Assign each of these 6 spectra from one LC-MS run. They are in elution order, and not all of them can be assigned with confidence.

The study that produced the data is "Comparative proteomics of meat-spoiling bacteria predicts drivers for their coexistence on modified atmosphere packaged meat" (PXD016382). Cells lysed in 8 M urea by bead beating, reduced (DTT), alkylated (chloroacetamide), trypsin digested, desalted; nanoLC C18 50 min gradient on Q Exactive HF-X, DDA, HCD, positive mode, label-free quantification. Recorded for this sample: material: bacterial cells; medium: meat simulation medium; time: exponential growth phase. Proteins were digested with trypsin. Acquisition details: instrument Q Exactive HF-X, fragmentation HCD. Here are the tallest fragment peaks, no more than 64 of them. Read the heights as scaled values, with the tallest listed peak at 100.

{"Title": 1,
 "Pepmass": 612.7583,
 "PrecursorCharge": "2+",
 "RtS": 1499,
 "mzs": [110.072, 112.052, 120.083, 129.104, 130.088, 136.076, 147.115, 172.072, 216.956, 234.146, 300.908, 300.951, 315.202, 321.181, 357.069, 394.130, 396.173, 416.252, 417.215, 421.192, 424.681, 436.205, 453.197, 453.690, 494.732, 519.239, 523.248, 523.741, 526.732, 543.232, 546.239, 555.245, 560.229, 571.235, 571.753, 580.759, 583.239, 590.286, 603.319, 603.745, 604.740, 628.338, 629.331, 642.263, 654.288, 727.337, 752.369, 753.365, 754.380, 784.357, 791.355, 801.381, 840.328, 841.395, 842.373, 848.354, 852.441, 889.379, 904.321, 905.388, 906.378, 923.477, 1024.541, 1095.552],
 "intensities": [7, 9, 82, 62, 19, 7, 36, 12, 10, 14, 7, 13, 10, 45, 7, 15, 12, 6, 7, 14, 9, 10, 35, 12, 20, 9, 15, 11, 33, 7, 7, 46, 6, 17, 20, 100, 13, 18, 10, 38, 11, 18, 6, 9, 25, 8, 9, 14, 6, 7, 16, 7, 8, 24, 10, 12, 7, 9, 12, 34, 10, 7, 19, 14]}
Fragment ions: 110.072: imm H, 120.083: imm F, 129.104: y1-H2O, 130.088: y1-NH3, 147.115: y1, 234.146: y2, 321.181: y3, 396.173: y7^2+, 424.681: y8^2+, 436.205: y4, 453.197: y9^2+, 494.732: y10-CH4SO^2+, 526.732: y10^2+, 543.232: a6, 546.239: y11-H2O^2+, 555.245: y11^2+, 571.235: b6, 580.759: prec-CH4SO^2+, 583.239: y5, 590.286: y6-CH4SO, 603.745: prec-H2O^2+, 642.263: b7, 654.288: y6, 727.337: y7-CH4SO, 791.355: y7, 840.328: b9-CH4SO, 848.354: y8, 904.321: b9, 905.388: y9
Call: N(deam)GFGGHAM(ox)DSSK (0.99)
PTMs: deamidation on N1 and oxidation on M8; Formula: C49H73N15O20S

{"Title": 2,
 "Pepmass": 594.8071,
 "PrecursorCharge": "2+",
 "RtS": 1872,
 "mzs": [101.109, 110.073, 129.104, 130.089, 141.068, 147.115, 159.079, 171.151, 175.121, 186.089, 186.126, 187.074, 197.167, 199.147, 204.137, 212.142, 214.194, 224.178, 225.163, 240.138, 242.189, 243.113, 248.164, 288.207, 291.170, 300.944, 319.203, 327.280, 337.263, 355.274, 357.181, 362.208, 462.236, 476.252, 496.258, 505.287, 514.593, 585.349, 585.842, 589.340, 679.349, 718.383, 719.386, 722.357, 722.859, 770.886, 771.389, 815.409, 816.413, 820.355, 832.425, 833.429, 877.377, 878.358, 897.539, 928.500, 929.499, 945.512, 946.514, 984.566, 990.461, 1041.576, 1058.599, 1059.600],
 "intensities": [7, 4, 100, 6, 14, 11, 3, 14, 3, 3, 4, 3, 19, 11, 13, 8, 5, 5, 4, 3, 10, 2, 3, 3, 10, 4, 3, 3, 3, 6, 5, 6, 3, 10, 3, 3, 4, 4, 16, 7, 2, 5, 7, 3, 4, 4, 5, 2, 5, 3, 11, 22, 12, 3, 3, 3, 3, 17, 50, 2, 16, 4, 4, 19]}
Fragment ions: 171.151: a2, 175.121: y1, 199.147: b2, 462.236: y4, 820.355: y7, 877.377: y8, 990.461: y9
Call: VVLGNDETGER (0.75)

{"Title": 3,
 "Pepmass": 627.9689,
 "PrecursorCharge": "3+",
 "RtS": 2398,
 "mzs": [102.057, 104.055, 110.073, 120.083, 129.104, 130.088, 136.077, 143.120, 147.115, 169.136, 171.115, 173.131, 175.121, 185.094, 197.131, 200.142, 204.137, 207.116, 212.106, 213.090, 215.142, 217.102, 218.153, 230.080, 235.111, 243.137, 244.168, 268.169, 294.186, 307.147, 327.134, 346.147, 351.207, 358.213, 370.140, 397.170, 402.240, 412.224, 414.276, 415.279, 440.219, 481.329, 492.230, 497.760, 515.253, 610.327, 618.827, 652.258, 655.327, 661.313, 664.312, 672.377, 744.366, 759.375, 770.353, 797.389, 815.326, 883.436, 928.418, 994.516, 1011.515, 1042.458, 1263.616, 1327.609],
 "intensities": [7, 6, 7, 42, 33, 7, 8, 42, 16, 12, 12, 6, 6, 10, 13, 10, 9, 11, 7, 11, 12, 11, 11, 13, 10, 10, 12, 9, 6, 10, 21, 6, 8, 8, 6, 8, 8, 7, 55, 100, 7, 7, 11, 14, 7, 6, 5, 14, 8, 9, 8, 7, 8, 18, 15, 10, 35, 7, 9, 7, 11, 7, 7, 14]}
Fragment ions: 102.057: imm E, 120.083: imm F, 129.104: y1-H2O, 130.088: y1-NH3, 147.115: y1, 204.137: y2, 207.116: a2, 217.102: b2-H2O, 235.111: b2, 346.147: b3-H2O, 661.313: y12^2+, 672.377: y6, 759.375: y14^2+
Call: FSEPVSFEDGNPDKQGK selected as M+1 (0.90)
PTMs: none; Formula: C82H121N21O30

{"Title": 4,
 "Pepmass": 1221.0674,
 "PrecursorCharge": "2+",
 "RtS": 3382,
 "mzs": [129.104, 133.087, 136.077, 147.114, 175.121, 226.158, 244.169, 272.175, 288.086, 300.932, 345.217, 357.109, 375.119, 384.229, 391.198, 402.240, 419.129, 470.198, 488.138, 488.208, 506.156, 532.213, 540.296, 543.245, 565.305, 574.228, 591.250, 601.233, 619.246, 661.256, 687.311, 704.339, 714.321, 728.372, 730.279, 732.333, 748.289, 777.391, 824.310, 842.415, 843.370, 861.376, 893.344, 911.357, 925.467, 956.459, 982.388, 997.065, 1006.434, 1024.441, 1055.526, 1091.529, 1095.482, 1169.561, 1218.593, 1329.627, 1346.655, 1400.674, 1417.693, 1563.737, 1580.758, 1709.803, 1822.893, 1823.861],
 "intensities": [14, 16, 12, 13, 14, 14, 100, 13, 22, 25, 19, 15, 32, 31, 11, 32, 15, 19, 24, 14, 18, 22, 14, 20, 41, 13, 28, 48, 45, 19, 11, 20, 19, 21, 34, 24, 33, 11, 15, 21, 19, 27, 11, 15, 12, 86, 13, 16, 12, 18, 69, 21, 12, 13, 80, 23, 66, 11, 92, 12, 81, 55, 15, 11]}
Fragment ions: 129.104: y1-H2O, 136.077: imm Y, 147.114: y1, 226.158: y2-H2O, 244.169: y2, 288.086: internal-N(deam)GD, 345.217: y3, 375.119: internal-SN(deam)GD, 384.229: y4-H2O, 402.240: y4, 419.129: internal-N(deam)GDM, 470.198: b5-H2O, 488.208: b5, 565.305: y5, 591.250: a6, 601.233: b6-H2O, 619.246: b6, 704.339: a7, 714.321: b7-H2O, 728.372: y6, 732.333: b7, 842.415: y7, 843.370: b8-H2O, 861.376: b8, 956.459: y8, 1006.434: b9-H2O, 1024.441: b9, 1055.526: y9, 1095.482: b10, 1218.593: y10, 1329.627: y11-NH3, 1346.655: y11, 1400.674: y12-NH3, 1417.693: y12, 1563.737: y13-NH3, 1580.758: y13, 1709.803: y14, 1822.893: y15
Call: ISN(deam)GDMLEYAQYVNNYYGTPK (0.90)
PTMs: deamidation on N3; Formula: C109H157N25O37S

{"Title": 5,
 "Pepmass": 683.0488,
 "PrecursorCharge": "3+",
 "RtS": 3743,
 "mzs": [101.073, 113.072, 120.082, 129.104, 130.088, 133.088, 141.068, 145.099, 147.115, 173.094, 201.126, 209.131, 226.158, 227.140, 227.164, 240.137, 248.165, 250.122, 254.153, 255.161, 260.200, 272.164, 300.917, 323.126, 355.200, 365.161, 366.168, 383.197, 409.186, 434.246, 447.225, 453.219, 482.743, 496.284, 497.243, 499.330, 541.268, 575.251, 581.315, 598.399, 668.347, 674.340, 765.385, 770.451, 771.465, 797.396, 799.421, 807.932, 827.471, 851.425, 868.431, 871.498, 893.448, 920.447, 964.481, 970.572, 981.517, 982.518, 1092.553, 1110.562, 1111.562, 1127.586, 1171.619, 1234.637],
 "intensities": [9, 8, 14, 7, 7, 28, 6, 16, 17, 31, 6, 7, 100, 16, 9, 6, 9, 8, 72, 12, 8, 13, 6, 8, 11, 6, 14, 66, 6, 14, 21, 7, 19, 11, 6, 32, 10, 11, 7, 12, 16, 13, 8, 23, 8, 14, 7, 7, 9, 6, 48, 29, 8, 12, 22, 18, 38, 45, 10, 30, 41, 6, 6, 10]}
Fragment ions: 101.073: imm Q, 129.104: y1-H2O, 130.088: y1-NH3, 145.099: a2, 147.115: y1, 173.094: b2, 240.137: internal-PAA, 254.153: b3-H2O, 260.200: y2, 272.164: b3, 383.197: internal-DVPA, 499.330: y5, 598.399: y6, 765.385: b8, 770.451: y8, 871.498: y9, 893.448: b9, 964.481: b10, 970.572: y10
Call: TAVVEGLAQAIVTGDVPAAIK + an aluminium ion in place of three protons (+23.958 Da) (site open) (0.90)

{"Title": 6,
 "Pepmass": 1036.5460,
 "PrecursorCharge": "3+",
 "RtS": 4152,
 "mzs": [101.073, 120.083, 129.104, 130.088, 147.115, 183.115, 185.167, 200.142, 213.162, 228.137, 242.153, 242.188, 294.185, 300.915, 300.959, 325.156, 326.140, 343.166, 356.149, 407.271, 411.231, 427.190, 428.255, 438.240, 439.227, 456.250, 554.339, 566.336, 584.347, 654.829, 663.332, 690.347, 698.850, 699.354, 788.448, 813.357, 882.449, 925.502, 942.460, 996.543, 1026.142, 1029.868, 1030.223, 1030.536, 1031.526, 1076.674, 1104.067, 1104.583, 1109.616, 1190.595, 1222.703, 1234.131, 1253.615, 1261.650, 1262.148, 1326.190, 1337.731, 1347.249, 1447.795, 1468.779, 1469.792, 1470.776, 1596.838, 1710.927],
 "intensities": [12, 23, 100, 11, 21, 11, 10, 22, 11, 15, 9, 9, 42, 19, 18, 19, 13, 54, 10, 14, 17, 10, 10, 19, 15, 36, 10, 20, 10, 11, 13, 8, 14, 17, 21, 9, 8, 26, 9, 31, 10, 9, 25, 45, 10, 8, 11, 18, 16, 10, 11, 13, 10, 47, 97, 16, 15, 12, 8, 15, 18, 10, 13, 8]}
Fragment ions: 101.073: a1, 120.083: imm F, 129.104: y1-H2O, 130.088: y1-NH3, 147.115: y1, 200.142: a2, 228.137: b2, 242.153: internal-LQ, 242.188: internal-LK, 294.185: y2, 325.156: b3-H2O, 326.140: b3-NH3, 343.166: b3, 356.149: internal-PEE, 407.271: y3, 427.190: internal-PEEA, 428.255: a4, 438.240: b4-H2O, 439.227: b4-NH3, 456.250: b4, 554.339: y4, 566.336: b5-H2O, 584.347: b5, 663.332: b12^2+, 690.347: b13-NH3^2+, 698.850: b13^2+, 699.354: b13^2+ iso1, 788.448: y6, 882.449: b8-NH3, 925.502: y7, 942.460: b17^2+, 996.543: y8, 1029.868: prec-H2O^3+, 1104.067: y19^2+, 1109.616: y9, 1222.703: y10, 1261.650: y22^2+, 1262.148: y22^2+ iso1, 1337.731: y11, 1468.779: y12, 1469.792: y12 iso1, 1596.838: y13
Call: QVDLKPMSPEEAALQMDLLAHSFFIFK selected as M+2 (0.99)
PTMs: none; Formula: C143H221N33O40S2